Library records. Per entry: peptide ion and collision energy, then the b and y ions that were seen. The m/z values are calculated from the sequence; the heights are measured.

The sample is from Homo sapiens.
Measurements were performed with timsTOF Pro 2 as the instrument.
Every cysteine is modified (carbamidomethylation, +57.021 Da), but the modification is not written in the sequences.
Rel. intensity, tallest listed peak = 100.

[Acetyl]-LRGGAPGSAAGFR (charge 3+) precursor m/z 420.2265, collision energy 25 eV
379.209	32	y3
381.698	73	y8^2
445.728	64	y10^2
469.246	31	b11^2
497.283	100	b5
608.315	31	y6
762.389	50	y8
890.448	29	y10

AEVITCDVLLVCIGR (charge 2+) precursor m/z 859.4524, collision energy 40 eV
201.087	35	b2
300.155	66	b3
345.224	81	y3
413.239	40	b4
505.255	84	y4
514.287	30	b5
604.324	99	y5
674.318	20	b6
717.408	53	y6
789.345	16	b7
830.492	100	y7
888.413	8	b8
929.560	37	y8
1001.497	35	b9
1044.587	18	y9
1114.581	23	b10
1204.618	53	y10
1213.650	21	b11
1305.665	49	y11
1418.749	20	y12

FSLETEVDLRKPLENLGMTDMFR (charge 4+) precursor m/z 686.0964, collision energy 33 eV
453.228	93	y3
568.255	49	y4
669.302	73	y5
712.339	100	y12^2
800.343	33	y6
854.437	66	y14^2
857.364	73	y7
886.465	74	b15^2
910.979	51	y15^2
968.493	29	y16^2
970.448	89	y8
1018.027	30	y17^2
1082.548	27	y18^2
1133.072	44	y19^2
1197.593	52	y20^2
1423.671	11	y12

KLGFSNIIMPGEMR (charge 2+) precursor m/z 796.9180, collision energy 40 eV
306.159	48	y2
446.276	38	b4
492.223	25	y4
589.276	84	y5
647.351	53	b6
720.317	100	y6
760.435	35	b7
833.401	45	y7
873.519	45	b8
946.485	26	y8
1004.560	28	b9
1147.560	34	y10
1287.677	12	b12
1351.650	9	y12
1464.734	58	y13

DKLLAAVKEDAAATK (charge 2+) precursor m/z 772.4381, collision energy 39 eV
248.160	61	y2
319.198	100	y3
357.213	85	b3
461.272	11	y5
470.297	33	b4
541.334	56	b5
576.299	41	y6
612.372	41	b6
705.341	55	y7
711.440	25	b7
833.436	33	y8
839.535	14	b8
932.505	43	y9
1003.542	93	y10
1074.579	63	y11
1083.604	45	b10
1187.663	41	y12
1225.679	25	b12
1296.716	11	b13
1397.763	25	b14

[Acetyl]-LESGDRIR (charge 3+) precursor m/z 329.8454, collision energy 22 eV
288.203	90	y2
352.196	100	y6^2
407.209	64	b7^2
416.717	39	y7^2
444.304	31	y3
544.225	85	b5
703.385	34	y6

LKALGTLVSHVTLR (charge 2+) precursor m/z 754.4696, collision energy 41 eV
242.186	59	b2
313.223	66	b3
389.251	62	y3
426.307	39	b4
483.329	28	b5
488.319	18	y4
625.378	76	y5
697.461	59	b7
712.410	100	y6
796.529	14	b8
811.478	13	y7
883.561	16	b9
924.562	33	y8
1025.610	41	y9
1082.632	41	y10
1195.716	37	y11
1266.753	76	y12
1333.820	30	b13

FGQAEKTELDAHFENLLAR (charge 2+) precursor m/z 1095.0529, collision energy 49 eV
333.156	52	b3
359.240	38	y3
533.235	17	b5
586.367	45	y5
715.410	15	y6
762.378	73	b7
999.537	33	y8
1070.574	100	y9
1119.532	33	b10
1190.569	91	b11
1298.685	15	y11
1327.628	56	b12
1528.775	53	y13
1603.739	32	b14